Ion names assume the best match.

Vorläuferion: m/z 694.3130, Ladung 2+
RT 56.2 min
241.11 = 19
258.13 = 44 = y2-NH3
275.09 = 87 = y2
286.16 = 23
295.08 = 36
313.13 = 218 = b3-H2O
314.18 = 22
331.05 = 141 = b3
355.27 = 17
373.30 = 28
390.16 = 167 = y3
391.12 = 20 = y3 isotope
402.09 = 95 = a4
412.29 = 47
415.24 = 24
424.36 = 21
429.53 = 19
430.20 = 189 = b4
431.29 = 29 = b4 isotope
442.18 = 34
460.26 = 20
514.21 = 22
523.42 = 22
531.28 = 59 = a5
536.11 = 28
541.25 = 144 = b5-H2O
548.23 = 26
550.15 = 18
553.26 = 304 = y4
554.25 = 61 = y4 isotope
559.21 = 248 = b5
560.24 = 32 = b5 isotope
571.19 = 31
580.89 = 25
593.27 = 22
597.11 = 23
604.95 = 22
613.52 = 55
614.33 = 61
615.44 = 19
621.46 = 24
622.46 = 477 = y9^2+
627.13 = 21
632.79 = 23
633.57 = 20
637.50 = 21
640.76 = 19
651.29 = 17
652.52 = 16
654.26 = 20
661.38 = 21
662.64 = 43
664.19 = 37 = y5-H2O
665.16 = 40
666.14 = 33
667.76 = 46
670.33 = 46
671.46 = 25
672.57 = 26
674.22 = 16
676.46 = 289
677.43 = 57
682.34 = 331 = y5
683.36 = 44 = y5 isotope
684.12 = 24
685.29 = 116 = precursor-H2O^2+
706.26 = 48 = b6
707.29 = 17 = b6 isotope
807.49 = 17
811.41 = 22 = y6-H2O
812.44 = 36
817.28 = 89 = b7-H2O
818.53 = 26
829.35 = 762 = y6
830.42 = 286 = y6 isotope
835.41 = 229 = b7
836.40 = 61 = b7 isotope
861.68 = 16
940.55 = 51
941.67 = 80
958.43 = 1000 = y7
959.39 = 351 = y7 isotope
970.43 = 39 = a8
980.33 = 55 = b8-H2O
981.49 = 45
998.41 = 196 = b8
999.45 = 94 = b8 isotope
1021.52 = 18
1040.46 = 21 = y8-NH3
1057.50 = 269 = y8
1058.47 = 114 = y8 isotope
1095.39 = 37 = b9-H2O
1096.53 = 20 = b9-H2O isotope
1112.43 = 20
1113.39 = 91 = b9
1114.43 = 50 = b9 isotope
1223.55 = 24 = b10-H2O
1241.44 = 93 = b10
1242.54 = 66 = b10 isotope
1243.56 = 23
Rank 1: GSWVEFEYDQK
How sure: 99%
Modifications: none
Chemical formula: C64H86N14O21
Calculated mass: 1386.6092 Da
Precursor mass error: +1.6 ppm
Intensity explained: 79%
Bond coverage: 9 of 10
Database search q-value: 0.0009
Precursor neutral mass: 1386.611 Da

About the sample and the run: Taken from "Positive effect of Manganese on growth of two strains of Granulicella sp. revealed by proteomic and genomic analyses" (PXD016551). The origin of the sample is Granulicella sp. Sample details: strain: WH15; genome: CP042596; material: cells (cytosolic protein extract); time: day 4 of growth; medium: PSYL5 medium. The digestion used trypsin. Spectra were acquired by CID fragmentation; the instrument was LTQ Orbitrap Velos. Low-resolution MS/MS; allow 0.5 m/z on fragment masses.